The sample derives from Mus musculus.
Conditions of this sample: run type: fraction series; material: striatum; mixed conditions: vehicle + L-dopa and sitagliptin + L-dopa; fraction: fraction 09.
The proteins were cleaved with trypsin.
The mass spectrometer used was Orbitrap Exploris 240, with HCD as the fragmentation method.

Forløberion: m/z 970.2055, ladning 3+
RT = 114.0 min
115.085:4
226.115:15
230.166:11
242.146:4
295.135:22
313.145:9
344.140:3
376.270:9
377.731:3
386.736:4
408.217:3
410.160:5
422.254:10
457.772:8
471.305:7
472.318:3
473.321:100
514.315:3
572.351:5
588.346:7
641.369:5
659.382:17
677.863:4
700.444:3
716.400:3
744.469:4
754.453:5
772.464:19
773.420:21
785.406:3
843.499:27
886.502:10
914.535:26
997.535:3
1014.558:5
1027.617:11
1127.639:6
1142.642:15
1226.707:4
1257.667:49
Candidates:
- (+229.16)-GAITSIAALDDPQSIVLQLGQDPK(+229.16) (99%)
Chemical formula: C123[13C]8H220N30[15N]2O41 | Calculated monoisotopic mass: 2907.6323 Da | Precursor mass error: -12.9 ppm | Matched intensity: 89% | Source protein: Endoglin (Eng, Q63961) | Location: 156-179 | Protein's organism: Mus musculus | Precursor neutral mass: 2907.595 Da
What each peak is: 226.12: int(PQ); 230.17: whole tag; 242.15: int(LQ); 295.14: int(PQS-H2O); 313.15: int(PQS); 344.14: int(LDD); 376.27: y1; 471.31: b3; 473.32: y2; 572.35: b4; 588.35: y3; 641.37: b5-H2O; 659.38: b5; 716.40: y4; 744.47: a6; 754.45: b6-H2O; 772.46: b6; 773.42: y5; 843.50: b7; 886.50: y6; 914.54: b8; 997.54: y7-NH3; 1014.56: y7; 1027.62: b9; 1127.64: y8; 1142.64: b10; 1226.71: y9; 1257.67: b11